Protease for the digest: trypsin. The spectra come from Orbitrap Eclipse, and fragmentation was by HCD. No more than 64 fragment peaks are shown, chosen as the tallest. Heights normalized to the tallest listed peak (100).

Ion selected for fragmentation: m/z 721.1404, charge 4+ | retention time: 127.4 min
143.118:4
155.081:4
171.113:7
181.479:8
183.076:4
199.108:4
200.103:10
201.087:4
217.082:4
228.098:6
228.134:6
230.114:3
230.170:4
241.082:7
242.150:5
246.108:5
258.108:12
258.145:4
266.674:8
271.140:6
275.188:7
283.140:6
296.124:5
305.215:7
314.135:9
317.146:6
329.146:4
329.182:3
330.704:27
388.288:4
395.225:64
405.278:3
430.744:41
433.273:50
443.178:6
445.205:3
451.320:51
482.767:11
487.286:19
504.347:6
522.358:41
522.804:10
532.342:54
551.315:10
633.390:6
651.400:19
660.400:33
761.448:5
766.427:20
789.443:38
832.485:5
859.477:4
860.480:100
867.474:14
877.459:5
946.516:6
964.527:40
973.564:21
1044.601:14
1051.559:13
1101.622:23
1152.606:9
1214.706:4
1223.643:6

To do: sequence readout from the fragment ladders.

The precursor sits at m/z 721.1404 with charge 4+, so the neutral mass is 2880.532 Da.

In the y series, reading runs from the C-terminus and begins at water plus a proton (19.018):
y1 451.320: +432.302 = K(+304.21)
y2 522.358: +71.038 = A
y3 651.400: +129.042 = E
y4 766.427: +115.027 = D
y5 867.474: +101.047 = T
y6 964.527: +97.053 = P
y7 1051.559: +87.032 = S
y8 1152.606: +101.047 = T
y9 1223.643: +71.037 = A
Remaining mass between the last y ion and MH+: 1657.90 = a gap (residues unknown)

Here is the b series, read from the N-terminus and starting from a proton (1.007):
b1 433.273: +432.266 = Q with the terminal +304.21
b2 532.342: +99.069 = V
b3 660.400: +128.058 = Q
b4 789.443: +129.043 = E
b5 860.480: +71.037 = A
b6 973.564: +113.084 = L/I
b7 1044.601: +71.037 = A
b8 1101.622: +57.021 = G
b9 1214.706: +113.084 = L/I

Given the precursor mass, the b ion at 1214.706 and the y ion at 1223.643 break bonds that are 444.20 apart: a gap (residues unknown)

These singly charged ions give only part of the sequence: [TMTpro]-QVQEALAGL(444.20 Da)ATSPTDEAK[TMTpro]. Each L may be isoleucine.

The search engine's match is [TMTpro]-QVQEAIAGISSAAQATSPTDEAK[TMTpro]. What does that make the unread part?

- SSAAQ: calculated 444.197, observed 444.20
The peptide's calculated mass is 2880.533 Da.

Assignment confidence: very strong, 99%
Peak assignments:
  143.12 int. GI-CO
  171.11 int. GI
  183.08 int. EA-H2O
  199.11 int. PT
  200.10 int. AQ
  201.09 int. EA
  217.08 int. TD
  228.10 int. SSA-H2O
  228.13 int. VQ
  230.11 int. SAA
  242.15 int. IAG
  246.11 int. SSA
  258.11 int. QE
  258.15 int. GIS
  271.14 int. AAQ
  296.12 int. PTD-H2O
  305.22 whole tag
  314.14 int. PTD
  317.15 int. SSAA
  329.15 int. QEA
  329.18 int. AGIS
  405.28 a1
  433.27 b1
  443.18 int. PTDE
  451.32 y1
  482.77 y6^2
  504.35 a2
  522.36 y2
  532.34 b2
  633.39 y3-H2O
  651.40 y3
  660.40 b3
  761.45 a4
  766.43 y4
  789.44 b4
  832.49 a5
  860.48 b5
  867.47 y5
  946.52 y6-H2O
  964.53 y6
  973.56 b6
  1044.60 b7
  1051.56 y7
  1101.62 b8
  1152.61 y8
  1214.71 b9
  1223.64 y9